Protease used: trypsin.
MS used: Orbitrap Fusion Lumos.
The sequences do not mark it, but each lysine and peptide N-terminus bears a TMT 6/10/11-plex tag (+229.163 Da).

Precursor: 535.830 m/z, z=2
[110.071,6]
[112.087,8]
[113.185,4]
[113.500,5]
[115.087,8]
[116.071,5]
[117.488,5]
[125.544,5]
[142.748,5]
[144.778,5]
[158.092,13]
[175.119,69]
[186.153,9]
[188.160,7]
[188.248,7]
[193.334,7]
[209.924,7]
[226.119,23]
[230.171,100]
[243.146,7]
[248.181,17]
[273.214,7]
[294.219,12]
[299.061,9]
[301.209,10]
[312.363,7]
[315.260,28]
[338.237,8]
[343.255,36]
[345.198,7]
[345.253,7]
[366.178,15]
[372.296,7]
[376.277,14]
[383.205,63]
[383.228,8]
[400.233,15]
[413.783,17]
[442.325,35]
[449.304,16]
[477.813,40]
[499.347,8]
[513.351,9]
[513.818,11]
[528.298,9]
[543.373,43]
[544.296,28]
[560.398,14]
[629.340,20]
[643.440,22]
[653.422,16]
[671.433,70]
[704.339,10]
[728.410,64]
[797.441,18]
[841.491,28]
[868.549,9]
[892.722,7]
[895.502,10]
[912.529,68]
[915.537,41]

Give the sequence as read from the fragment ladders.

For precursor m/z 535.830 and charge 2+: neutral mass 1069.645 Da.

y ions in order from the C-terminus, measured from water plus a proton (19.018):
y1 175.119: +156.101 = R
y3 400.233: +225.114 = perhaps P + Q (order unknown)
y5 629.340: +229.107 = perhaps Q + T (order unknown)
y6 728.410: +99.070 = V
Last y ion to MH+: 342.24 = L/I with the terminal +229.16

b ladder (N-terminus first), start = proton (1.007):
b1 343.255: +342.248 = L/I with the terminal +229.16
b2 442.325: +99.070 = V
b3 543.373: +101.048 = T
b4 671.433: +128.060 = Q
Whole peptide (MH+, less water) minus the last b ion: 381.21 = residues left unassigned

From these steps alone: LVTQ(225.114 Da)R. Read L as L or I.

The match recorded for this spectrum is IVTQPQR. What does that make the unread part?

PQ weighs 225.111, for the gap of 225.114.
Whole peptide: calculated 1069.645 Da, measured 1069.645.

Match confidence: 0.95
Assigned peaks:
mz,ion
230.17,whole tag
671.43,b4+
175.12,y1+
728.41,y6+
383.21,y3-NH3+
543.37,b3+
343.26,b1+
442.33,b2+
315.26,a1+
226.12,int QP
643.44,a4+
629.34,y5+
653.42,b4-H2O+
400.23,y3+
158.09,y1-NH3+
112.09,immonium R-NH3